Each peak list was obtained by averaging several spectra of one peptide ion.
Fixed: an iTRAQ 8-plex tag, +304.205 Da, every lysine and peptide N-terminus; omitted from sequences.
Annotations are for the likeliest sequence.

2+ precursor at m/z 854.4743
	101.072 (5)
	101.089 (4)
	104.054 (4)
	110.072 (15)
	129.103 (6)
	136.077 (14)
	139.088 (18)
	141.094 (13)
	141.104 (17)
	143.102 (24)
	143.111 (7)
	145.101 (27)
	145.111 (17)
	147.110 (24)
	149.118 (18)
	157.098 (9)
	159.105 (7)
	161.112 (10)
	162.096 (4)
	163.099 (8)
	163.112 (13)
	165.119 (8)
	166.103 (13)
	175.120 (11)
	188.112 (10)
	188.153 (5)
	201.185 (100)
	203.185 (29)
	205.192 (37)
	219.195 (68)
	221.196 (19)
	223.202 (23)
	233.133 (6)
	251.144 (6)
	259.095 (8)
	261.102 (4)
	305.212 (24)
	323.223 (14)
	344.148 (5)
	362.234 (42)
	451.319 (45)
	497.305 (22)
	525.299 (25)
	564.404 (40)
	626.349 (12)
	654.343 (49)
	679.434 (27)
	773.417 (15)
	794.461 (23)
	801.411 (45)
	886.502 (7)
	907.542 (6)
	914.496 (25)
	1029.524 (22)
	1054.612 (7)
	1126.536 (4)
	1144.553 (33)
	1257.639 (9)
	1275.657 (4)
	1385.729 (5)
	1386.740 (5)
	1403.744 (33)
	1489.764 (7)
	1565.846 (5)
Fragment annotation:
mz,ion
451.319,y1 +K
564.404,y2 +I
679.434,y3 +D
794.461,y4 +N[Deamidated]
907.542,y5 +I
1054.612,y6 +F
362.234,b1 +G
525.299,b2 +Y
654.343,b3 +E
801.411,b4 +F
914.496,b5 +I
1029.524,b6 +N[Deamidated]
1144.553,b7 +D
1257.639,b8 +I
1126.536,b7-H2O
497.305,a2
626.349,a3
773.417,a4
886.502,a5
344.148,int(IN[Deamidated]D)
136.077,Y immonium
305.212,whole tag
Proposed peptides: {"GYEFIN[Deamidated]DIK": "very strong"}
Formula: C65[13C]14H122N16[15N]2O23; Bonds covered: 8 of 8; Species: Escherichia coli; Order not fixed by the main ion series: none

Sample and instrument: Biological source: Escherichia coli. For these spectra the fragmentation method was HCD.